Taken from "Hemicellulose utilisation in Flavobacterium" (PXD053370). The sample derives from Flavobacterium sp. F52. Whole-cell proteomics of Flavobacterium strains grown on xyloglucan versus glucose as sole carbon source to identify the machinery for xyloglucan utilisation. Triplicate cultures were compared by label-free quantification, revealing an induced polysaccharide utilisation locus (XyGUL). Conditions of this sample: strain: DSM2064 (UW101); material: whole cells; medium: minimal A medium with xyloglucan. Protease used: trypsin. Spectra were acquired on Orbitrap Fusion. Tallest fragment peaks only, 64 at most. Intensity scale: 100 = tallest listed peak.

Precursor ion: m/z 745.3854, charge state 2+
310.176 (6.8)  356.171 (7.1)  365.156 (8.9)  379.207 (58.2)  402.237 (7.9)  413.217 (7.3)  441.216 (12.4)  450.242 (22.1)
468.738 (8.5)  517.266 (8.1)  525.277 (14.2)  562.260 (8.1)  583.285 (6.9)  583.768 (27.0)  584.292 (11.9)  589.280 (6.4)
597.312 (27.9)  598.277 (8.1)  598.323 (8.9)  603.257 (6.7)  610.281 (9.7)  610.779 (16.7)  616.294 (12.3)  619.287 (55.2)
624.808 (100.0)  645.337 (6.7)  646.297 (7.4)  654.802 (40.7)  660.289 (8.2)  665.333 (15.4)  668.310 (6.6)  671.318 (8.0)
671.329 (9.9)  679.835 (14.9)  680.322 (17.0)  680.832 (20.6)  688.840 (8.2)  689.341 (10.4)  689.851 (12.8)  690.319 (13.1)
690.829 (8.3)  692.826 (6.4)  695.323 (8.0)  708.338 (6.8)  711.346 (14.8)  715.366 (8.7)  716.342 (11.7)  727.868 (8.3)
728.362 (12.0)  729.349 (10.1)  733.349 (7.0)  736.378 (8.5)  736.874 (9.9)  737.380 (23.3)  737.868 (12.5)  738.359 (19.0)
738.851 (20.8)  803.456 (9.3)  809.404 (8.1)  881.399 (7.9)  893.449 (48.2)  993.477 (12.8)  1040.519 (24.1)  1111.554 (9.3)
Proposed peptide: LQHAFPNQLMYK (prob. 99%)
Modifications: none
Molecular formula: C69H104N18O17S
Theoretical neutral mass: 1488.7548 Da
Explained intensity: 43%
Backbone bonds with an ion: 8 of 11
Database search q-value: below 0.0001
Neutral mass: 1488.756 Da
Stretches of unproven order: P6-Q8, Y11-K12
Interpreted peaks: 310.18 y2 | 356.17 int. HAF | 379.21 b3 | 441.22 y3 | 450.24 b4 | 468.74 b8²⁺ | 525.28 b9²⁺ | 597.31 b5 | 616.29 y10-NH3²⁺ | 624.81 y10²⁺ | 665.33 y5-NH3 | 680.32 y11-NH3²⁺ | 688.84 y11²⁺ | 689.34 y11²⁺ 13C | 736.38 p-H2O²⁺ | 736.87 p-NH3²⁺ | 893.45 y7 | 1040.52 y8 | 1111.55 y9